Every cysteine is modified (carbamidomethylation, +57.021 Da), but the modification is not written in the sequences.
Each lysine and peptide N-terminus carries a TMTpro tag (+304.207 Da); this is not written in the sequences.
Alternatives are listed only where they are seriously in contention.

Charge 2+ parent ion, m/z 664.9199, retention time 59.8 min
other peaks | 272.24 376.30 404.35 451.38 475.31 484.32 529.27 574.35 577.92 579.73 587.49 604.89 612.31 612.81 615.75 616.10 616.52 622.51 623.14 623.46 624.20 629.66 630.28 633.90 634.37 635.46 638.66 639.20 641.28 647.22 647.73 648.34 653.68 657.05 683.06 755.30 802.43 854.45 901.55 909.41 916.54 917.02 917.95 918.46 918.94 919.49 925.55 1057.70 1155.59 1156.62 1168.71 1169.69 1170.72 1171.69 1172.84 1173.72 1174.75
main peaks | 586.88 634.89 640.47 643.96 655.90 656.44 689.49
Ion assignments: 272.24 y2; 376.30 a1; 404.35 b1; 475.31 b2; 574.35 b3; 640.47 y5; 641.28 y5 isotope; 655.90 precursor-H2O^2; 689.49 b4; 901.55 b6; 925.55 y8; 1057.70 b7
Candidate sequences:
- VAVDIVRPR (high, 99%)
Modifications: only the fixed ones; Calculated monoisotopic mass: 1327.8261 Da; Error: -0.6 ppm; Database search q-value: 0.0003; Precursor neutral mass: 1327.825 Da; Residues the ladder does not order: I5-V6, P8-R9

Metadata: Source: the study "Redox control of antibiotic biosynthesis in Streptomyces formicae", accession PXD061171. The sample derives from Streptomyces formicae. Experimental condition: material: whole-cell biomass; medium: SFM agar; time: 5 days growth. Proteolytic enzyme: trypsin. How were the spectra acquired? On Orbitrap Eclipse, using CID. Fragments were measured at unit resolution, so match them within 0.5 m/z.